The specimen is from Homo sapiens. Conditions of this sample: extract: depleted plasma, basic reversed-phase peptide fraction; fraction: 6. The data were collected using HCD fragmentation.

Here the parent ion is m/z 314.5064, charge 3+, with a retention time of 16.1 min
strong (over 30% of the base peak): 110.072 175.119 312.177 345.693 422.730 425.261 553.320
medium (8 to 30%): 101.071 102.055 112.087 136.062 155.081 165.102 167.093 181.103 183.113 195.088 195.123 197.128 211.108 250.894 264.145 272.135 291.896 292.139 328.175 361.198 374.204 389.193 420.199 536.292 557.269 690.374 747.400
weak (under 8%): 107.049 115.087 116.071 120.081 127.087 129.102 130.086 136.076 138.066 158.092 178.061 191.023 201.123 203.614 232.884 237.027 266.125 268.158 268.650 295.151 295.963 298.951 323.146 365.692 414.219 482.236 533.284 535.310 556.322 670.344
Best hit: PPGHQLHR (prob. 99%)
Molecular formula: C41H64N16O10
Calculated monoisotopic mass: 940.4991 Da
Mass error: -1.9 ppm
Share of listed intensity explained: 70%
Protein match: Alpha-2-HS-glycoprotein (AHSG, P02765)
Protein positions: 304-311
Taxon: Homo sapiens
Order not fixed by the main ion series: none
Interpreted peaks: 110.072 (immonium H); 175.119 (y1); 553.320 (y4); 422.730 (y7^2); 425.261 (y3); 345.693 (y5^2); 312.177 (y2); 747.400 (y6); 195.088 (int. GH); 374.204 (y6^2); 292.139 (int. PGH); 389.193 (b4); 536.292 (y4-NH3); 112.087 (immonium R-NH3); 690.374 (y5); 101.071 (immonium Q); 420.199 (int. PGHQ); 361.198 (a4); 167.093 (int. GH-CO); 155.081 (int. PG); 414.219 (y7-NH3^2); 266.125 (int. HQ); 127.087 (int. PG-CO); 295.151 (y2-NH3); 535.310 (y4-H2O); 365.692 (y6-NH3^2); 670.344 (int. PGHQLH); 268.650 (y4-NH3^2); 533.284 (int. PGHQL); 323.146 (int. GHQ); 158.092 (y1-NH3)